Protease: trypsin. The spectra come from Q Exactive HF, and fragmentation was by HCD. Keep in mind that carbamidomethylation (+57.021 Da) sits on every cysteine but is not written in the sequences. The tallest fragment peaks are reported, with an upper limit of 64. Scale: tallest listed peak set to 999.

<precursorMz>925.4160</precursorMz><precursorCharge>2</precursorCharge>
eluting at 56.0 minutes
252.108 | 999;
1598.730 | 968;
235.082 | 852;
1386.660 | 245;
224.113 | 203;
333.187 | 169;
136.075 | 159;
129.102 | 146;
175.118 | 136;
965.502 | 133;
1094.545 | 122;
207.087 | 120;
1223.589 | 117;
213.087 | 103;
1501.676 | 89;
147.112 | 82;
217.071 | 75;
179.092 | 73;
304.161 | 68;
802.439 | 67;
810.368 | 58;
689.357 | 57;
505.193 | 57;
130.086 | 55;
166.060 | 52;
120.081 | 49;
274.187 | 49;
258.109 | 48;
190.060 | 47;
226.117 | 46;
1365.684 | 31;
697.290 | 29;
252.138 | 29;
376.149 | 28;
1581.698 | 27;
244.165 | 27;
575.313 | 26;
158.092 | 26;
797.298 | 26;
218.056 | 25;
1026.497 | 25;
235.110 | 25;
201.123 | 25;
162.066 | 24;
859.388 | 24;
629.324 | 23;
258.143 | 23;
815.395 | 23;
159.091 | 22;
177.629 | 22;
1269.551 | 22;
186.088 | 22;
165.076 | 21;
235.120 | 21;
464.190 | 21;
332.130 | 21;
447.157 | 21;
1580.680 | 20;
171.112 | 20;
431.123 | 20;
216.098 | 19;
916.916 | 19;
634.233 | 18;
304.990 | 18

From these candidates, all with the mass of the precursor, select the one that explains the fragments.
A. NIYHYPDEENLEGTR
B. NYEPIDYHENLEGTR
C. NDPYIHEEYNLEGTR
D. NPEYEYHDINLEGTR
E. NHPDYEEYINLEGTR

Answer E: NHPDYEEYINLEGTR. Matched b and y ion counts: 4 for A, 4 for B, 4 for C, 5 for D and 13 for E.

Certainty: firm, 99%
Assigned peaks: y(1) 175.118 | y(3) 333.187 | y(5) 575.313 | y(6) 689.357 | y(7) 802.439 | y(8) 965.502 | y(9) 1094.545 | y(10) 1223.589 | y(11) 1386.660 | y(12) 1501.676 | y(13) 1598.730 | b(2) 252.108 | b(4) 464.190 | y(1)-NH3 158.092 | y(13)-NH3 1581.698 | y(14)-H2O^2 859.388 | b(2)-NH3 235.082 | b(3)-NH3 332.130 | b(4)-NH3 447.157 | a(2) 224.113 | internal PD 213.087 | internal HP 235.120 | internal PDY 376.149 | internal PDYE 505.193 | internal PDYEE 634.233 | internal PDYEEY 797.298 | Imm-Y 136.075